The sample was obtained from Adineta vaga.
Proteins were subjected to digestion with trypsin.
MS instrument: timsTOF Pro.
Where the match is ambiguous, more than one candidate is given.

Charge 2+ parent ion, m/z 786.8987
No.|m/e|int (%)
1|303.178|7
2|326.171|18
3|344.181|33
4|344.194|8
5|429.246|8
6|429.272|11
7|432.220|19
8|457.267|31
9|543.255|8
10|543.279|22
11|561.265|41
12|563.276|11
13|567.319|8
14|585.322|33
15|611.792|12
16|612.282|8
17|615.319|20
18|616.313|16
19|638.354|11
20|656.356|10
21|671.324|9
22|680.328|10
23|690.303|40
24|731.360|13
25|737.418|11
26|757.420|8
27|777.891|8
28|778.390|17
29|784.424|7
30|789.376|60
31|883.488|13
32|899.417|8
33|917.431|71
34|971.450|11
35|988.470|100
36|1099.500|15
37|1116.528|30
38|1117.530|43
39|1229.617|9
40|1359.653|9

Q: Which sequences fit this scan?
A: {"ITELQAQVEEEQR": "99%"}

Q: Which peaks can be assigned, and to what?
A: 303.178 y2, 326.171 b3-H2O, 344.181 b3, 429.272 a4, 432.220 y3, 457.267 b4, 543.255 y4-H2O, 561.265 y4, 567.319 b5-H2O, 585.322 b5, 615.319 y10 2+, 638.354 b6-H2O, 656.356 b6, 671.324 y11-NH3 2+, 690.303 y5, 777.891 prec-H2O 2+, 778.390 prec-NH3 2+, 784.424 b7, 789.376 y6, 883.488 b8, 899.417 y7-H2O, 917.431 y7, 971.450 y8-NH3, 988.470 y8, 1099.500 y9-NH3, 1116.528 y9, 1229.617 y10